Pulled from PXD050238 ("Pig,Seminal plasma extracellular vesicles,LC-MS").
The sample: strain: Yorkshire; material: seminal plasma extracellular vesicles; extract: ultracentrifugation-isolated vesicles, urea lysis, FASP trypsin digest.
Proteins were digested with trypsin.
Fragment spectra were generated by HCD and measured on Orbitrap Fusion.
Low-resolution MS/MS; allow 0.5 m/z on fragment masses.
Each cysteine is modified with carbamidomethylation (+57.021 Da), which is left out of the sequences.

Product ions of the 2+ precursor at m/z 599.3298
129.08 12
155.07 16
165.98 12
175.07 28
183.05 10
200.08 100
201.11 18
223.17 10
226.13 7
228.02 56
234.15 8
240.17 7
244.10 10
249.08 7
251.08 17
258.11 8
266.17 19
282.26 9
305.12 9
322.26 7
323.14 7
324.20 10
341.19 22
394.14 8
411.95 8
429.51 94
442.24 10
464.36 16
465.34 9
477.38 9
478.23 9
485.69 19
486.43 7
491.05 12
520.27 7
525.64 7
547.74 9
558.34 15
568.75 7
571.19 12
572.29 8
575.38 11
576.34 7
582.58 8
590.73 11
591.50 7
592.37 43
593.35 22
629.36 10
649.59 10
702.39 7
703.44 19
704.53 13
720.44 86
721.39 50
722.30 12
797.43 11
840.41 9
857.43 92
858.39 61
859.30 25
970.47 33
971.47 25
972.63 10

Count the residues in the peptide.
Its length is 10 residues.

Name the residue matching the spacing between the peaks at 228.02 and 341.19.
A gap of 113.17 fits leucine or isoleucine (L/I), residue mass 113.08.

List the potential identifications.
NLLHQQAAFR [very high, 99%]

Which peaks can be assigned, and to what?
y1 (175.07), a2 (200.08), b2 (228.02), y2-NH3 (305.12), y2 (322.26), b3-H2O (323.14), b3-NH3 (324.20), b3 (341.19), y7++ (429.51), y4 (464.36), b4 (478.23), y5 (592.37), y5 M+1 (593.35), y6-H2O (702.39), y6 (720.44), y6 M+1 (721.39), y7-NH3 (840.41), y7 (857.43), y7 M+1 (858.39), y8 (970.47), y8 M+1 (971.47)

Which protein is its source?
Amino acid transporter heavy chain SLC3A1 (A0A8D0WG47), residues 651 to 660 (not unique: other genes encoding it, 14).

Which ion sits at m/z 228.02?
That's b2 at m/z 228.02, in other words the first 2 residues (NL), charge 1+.